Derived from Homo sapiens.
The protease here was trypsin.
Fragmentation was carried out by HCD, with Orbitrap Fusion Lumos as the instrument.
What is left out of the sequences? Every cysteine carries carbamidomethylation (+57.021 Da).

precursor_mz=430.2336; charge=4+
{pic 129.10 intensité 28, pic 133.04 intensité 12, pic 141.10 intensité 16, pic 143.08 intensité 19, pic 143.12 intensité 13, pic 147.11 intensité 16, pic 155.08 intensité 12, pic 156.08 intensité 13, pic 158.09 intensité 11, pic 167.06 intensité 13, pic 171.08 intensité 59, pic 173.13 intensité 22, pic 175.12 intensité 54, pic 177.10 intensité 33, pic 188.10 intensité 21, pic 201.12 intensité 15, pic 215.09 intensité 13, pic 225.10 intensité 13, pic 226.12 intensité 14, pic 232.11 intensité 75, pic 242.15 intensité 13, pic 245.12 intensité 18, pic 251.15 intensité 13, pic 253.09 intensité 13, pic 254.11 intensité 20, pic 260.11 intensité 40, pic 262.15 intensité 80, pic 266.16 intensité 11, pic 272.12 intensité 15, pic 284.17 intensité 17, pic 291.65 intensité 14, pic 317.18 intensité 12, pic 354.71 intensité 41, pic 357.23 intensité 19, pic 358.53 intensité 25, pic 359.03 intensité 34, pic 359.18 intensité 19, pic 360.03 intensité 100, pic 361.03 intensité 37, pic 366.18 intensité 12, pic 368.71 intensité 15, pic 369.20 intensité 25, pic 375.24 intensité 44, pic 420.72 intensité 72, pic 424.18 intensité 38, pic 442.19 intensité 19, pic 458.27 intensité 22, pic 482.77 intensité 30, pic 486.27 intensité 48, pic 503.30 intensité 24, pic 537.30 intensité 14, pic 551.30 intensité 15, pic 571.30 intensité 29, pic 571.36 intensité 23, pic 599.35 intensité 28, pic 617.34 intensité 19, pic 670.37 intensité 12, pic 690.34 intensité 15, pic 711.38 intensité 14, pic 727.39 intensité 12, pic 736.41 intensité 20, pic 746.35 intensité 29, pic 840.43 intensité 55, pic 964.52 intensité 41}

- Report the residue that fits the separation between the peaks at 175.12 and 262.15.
  Gap: 87.03 | Match: serine (S) | Residue mass: 87.03

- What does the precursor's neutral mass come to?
  Neutral mass = 4 × (m/z − 1.00728) = 1716.905 Da.

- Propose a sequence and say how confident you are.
  * SLRELHLDHNQISR, firm

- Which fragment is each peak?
  y1: 175.12
y2: 262.15
y3: 375.24
y4: 503.30
y5: 617.34
b2: 201.12
b3: 357.23
b4: 486.27
b5: 599.35
b6: 736.41
b6²⁺: 368.71
b8: 964.52
b8²⁺: 482.77
b9²⁺: 551.30
y1-NH3: 158.09
y2-NH3: 245.12
a2: 173.13
a4: 458.27
a5: 571.36
HLD internal: 366.18